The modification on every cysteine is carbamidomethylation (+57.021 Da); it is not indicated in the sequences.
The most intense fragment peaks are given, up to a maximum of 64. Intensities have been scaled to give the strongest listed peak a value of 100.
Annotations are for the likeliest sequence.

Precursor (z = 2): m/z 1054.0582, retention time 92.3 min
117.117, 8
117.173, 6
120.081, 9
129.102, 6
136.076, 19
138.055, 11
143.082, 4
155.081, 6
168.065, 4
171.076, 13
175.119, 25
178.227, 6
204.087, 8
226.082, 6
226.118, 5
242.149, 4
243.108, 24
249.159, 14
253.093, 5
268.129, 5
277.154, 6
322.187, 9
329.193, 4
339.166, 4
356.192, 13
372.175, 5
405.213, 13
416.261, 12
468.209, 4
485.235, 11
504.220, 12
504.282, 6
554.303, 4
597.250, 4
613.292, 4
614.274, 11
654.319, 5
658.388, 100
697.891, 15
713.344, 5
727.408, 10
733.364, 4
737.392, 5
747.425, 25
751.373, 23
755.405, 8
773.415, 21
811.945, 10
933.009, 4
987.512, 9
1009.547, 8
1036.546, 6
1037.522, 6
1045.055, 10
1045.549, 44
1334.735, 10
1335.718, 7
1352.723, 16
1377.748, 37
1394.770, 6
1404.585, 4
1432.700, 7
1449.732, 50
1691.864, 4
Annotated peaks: 175.119 (y1 +R); 416.261 (y3 +QL); 658.388 (y5 +LE); 773.415 (y6 +N(deam)); 1394.770 (y12); 697.891 (y12^2); 747.425 (y13^2 +V); 811.945 (y14^2 +E); 933.009 (y16^2 +LE); 243.108 (b2 +NQ); 356.192 (b3 +L); 485.235 (b4 +E); 614.274 (b5 +E); 713.344 (b6 +V); 1449.732 (b13); 1691.864 (b15 +LE); 755.405 (y6-H2O); 1009.547 (y8-NH3); 1377.748 (y12-NH3); 226.082 (b2-NH3); 339.166 (b3-NH3); 468.209 (b4-NH3); 597.250 (b5-NH3); 1432.700 (b13-NH3); 1045.055 (p-H2O^2); 1045.549 (p-NH3^2); 242.149 (internal-QL); 372.175 (internal-LEE)
Candidate sequences: {"NQLEEVPSALPRN(deam)LEQLR": "almost certain"}
PTMs: deamidation on N13; Chemical formula: C90H151N27O31; Calculated monoisotopic mass: 2106.1069 Da; Error: -2.4 ppm; Matched intensity: 62%; Protein: Prolargin (PRELP, P51888); Residues: 160-177; Protein's organism: Homo sapiens; Precursor neutral mass: 2106.102 Da; Stretches of unproven order: N1-Q2, P7-R12, L14-E15, Q16-L17

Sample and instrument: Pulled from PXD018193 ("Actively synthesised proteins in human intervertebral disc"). The specimen is from Homo sapiens. The sample: material: annulus fibrosus; treatment: ex vivo explant culture with heavy arginine and lysine in hypoxia (1% oxygen); time: 7 days; medium: arginine- and lysine-free alpha-MEM with 10% dialysed FBS, Arg6 and Lys4. The proteins had been digested by trypsin. Instrument = Orbitrap Fusion Lumos; fragmentation = HCD.